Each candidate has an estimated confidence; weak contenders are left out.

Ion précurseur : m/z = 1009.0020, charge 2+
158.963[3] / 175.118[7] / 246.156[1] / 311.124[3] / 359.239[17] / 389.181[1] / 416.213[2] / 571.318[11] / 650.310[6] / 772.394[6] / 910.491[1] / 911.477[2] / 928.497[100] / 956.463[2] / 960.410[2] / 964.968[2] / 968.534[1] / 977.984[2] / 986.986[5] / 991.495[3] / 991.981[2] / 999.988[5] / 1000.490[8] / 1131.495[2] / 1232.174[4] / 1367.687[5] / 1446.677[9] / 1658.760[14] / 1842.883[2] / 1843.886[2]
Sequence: GLGLGTEGPQGTGGLEPDLAR plus a sodium ion in place of a proton (+21.982 Da), site not determined
Match confidence: weak
Observed mass: 2015.989 Da
Fragment annotation: 175.118 y1 | 246.156 y2 | 359.239 y3 | 571.318 y5 | 650.310 b7 | 999.988 prec-H2O 2+ | 1000.490 prec-NH3 2+ | 1367.687 y14 | 1446.677 b16 | 1658.760 b18 | 1842.883 b20 | 1843.886 b20 13C

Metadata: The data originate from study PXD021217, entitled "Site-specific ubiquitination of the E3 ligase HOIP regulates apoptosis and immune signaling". The biological source of the sample is Homo sapiens. Protease: trypsin. The instrument in this experiment was Q Exactive; ions were fragmented by HCD.